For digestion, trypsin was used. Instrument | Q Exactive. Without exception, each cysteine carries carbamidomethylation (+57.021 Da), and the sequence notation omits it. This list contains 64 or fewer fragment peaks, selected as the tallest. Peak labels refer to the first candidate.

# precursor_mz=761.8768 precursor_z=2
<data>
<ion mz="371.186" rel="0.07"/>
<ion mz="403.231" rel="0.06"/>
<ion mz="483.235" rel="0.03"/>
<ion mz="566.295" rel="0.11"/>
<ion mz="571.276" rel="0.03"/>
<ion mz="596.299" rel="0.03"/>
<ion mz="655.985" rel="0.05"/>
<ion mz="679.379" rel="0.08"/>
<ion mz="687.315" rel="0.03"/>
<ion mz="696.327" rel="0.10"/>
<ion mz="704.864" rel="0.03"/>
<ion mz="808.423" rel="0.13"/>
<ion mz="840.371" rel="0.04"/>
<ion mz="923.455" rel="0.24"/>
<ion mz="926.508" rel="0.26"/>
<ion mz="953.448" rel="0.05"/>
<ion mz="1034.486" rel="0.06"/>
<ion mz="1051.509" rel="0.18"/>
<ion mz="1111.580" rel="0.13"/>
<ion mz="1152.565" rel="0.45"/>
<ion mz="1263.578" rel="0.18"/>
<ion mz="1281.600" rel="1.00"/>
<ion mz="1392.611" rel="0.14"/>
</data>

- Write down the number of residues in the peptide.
  Residue count: 12.

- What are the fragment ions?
  403.231	y3 +LDR
566.295	y4 +Y
679.379	y5 +L
808.423	y6 +E
923.455	y7 +D
1051.509	y8 +Q
1152.565	y9 +T
1281.600	y10 +E
1034.486	y8-NH3
1263.578	y10-H2O
696.327	y11-H2O^2

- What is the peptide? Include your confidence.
  LQETQDELYLDR
Confidence: almost certain, 99%

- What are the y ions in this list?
  y3, y4, y5, y6, y7, y8, y9 and y10.

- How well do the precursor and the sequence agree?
  Using the theoretical m/z of 761.8728, one obtains an error of +5.2 ppm.

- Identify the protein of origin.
  (thale cress) hypothetical protein (AT9943_LOCUS14718, A0A7G2EZS6), residues 706 to 717 (not unique: other genes encoding it, 4).

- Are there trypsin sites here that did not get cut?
  Zero missed sites.